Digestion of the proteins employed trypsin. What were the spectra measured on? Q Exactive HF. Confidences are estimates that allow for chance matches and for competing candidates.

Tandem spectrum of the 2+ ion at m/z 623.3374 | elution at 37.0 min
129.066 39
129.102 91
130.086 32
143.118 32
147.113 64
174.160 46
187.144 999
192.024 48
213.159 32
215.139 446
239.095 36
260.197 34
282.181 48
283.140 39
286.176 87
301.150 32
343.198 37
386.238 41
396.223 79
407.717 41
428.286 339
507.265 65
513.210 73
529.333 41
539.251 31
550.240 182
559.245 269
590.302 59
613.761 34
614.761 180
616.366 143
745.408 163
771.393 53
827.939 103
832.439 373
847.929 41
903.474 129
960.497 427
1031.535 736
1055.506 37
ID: TLAGASESTPAIK, 99%
Elemental formula: C53H92N14O20; Calculated monoisotopic mass: 1244.6612 Da; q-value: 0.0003; Precursor neutral mass: 1244.660 Da; Stretches of unproven order: T1-L2, P10-A11
Identified fragments: int(AG) at 129.07 | y1-H2O+ at 129.10 | y1-NH3+ at 130.09 | y1+ at 147.11 | a2+ at 187.14 | b2+ at 215.14 | y2+ at 260.20 | int(PAI) at 282.18 | b3+ at 286.18 | b4+ at 343.20 | b5-H2O+ at 396.22 | y8-H2O++ at 407.72 | y4+ at 428.29 | y11-H2O++ at 507.27 | y5+ at 529.33 | y6+ at 616.37 | y7+ at 745.41 | y8+ at 832.44 | y9+ at 903.47 | y10+ at 960.50 | y11+ at 1031.54